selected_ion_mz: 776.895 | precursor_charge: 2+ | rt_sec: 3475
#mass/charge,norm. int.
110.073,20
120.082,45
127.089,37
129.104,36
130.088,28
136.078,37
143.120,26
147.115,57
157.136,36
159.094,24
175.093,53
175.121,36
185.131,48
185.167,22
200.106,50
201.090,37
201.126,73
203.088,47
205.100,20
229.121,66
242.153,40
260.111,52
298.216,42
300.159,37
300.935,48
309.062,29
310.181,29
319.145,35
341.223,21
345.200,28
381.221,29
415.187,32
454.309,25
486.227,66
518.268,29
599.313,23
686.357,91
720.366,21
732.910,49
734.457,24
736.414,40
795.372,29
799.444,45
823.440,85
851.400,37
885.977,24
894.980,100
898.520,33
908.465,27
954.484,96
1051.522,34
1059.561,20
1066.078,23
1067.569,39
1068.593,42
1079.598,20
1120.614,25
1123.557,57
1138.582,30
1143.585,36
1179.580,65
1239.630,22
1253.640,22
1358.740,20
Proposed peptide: DLADALMSGAQVAYK (prob. 99%)
PTMs: none | Molecular formula: C67H109N17O23S | Monoisotopic mass: 1551.7603 Da | Cleavages seen: 10 of 14 | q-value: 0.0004 | Order taken from the database: D1-L2, G9-V12
Peak labels: y1-18 at 129.10; y1-17 at 130.09; Imm-Y at 136.08; y1 at 147.12; a2 at 201.13; b2 at 229.12; b3 at 300.16; y2 at 310.18; y3 at 381.22; b4 at 415.19; b5 at 486.23; b6 at 599.31; y7 at 736.41; y8 at 823.44; y9 at 954.48; y10 at 1067.57; y12 at 1253.64

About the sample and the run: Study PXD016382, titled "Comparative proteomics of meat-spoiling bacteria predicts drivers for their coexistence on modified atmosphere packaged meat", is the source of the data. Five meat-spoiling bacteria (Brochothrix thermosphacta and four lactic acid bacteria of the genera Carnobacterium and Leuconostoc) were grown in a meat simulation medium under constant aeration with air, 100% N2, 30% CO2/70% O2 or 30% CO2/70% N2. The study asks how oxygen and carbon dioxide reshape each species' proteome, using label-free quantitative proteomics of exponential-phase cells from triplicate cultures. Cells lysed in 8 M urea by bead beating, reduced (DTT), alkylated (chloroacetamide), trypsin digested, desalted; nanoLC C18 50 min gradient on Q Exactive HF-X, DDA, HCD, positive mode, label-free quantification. Experimental condition: material: bacterial cells; medium: meat simulation medium; time: exponential growth phase. Protease: trypsin. Spectra were acquired by HCD fragmentation; the instrument was Q Exactive HF-X.